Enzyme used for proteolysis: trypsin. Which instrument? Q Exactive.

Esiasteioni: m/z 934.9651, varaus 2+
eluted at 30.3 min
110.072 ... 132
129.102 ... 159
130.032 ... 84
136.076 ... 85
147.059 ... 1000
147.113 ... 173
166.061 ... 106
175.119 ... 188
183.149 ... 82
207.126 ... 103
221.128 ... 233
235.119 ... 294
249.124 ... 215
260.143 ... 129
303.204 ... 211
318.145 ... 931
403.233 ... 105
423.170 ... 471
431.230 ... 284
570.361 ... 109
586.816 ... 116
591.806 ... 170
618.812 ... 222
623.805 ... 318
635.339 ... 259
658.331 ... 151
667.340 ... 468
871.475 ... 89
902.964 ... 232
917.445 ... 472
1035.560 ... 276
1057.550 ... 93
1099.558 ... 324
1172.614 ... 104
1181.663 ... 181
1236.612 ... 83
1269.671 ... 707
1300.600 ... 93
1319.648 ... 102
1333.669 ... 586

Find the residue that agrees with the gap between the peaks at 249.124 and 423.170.
Observed difference: 174.046. Matching residue: cysteine (C) with propionamide. Residue mass: 174.046.

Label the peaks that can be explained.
[(147.113, "y1 +K"), (303.204, "y3 +GV"), (570.361, "y6 +GPI"), (871.475, "y9 +PGM(ox)"), (1099.558, "y13"), (1236.612, "y14 +H"), (618.812, "y14^2"), (1333.669, "y15 +P"), (667.340, "y15^2"), (249.124, "b2 +TF"), (423.170, "b3 +C(pam)"), (129.102, "y1-18"), (1035.560, "y13-64"), (1172.614, "y14-64"), (586.816, "y14-64^2"), (1269.671, "y15-64"), (635.339, "y15-64^2"), (221.128, "a2"), (902.964, "precursor-64^2"), (110.072, "immonium H")]

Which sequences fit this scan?
TFC(pam)IPHGGGGPGM(ox)GPIGVK
Assignment confidence: almost certain
Close rivals: -

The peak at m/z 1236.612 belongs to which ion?
m/z 1236.612 = y14; the last 14 residues (HGGGGPGMGPIGVK), charge 1+.